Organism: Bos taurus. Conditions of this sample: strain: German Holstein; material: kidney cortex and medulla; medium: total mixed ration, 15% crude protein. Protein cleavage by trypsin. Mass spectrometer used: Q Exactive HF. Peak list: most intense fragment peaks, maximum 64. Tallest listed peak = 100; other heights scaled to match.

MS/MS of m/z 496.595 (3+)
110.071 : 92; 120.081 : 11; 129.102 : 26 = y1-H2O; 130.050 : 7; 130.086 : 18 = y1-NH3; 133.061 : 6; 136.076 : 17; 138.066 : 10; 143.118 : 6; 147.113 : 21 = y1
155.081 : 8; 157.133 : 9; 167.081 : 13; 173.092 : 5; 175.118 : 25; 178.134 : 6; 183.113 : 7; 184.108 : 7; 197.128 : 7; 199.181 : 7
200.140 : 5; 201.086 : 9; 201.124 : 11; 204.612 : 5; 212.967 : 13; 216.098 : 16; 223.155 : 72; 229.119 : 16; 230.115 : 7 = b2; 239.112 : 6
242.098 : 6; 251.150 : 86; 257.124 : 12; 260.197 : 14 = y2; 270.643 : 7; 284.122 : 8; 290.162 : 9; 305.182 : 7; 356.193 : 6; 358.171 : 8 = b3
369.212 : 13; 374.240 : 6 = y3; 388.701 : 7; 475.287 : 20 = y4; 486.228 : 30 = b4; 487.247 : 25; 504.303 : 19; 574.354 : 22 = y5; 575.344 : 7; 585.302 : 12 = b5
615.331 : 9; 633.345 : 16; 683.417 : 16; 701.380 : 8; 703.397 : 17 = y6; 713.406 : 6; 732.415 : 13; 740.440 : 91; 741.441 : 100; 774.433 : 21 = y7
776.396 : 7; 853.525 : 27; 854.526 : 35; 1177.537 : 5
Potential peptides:
- TQQQVEAEVTNIK 99%
Modified residues: none | Elemental formula: C62H106N18O24 | Explained intensity: 19% | Bonds covered: 11 of 12 | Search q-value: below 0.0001 | Neutral mass: 1486.763 Da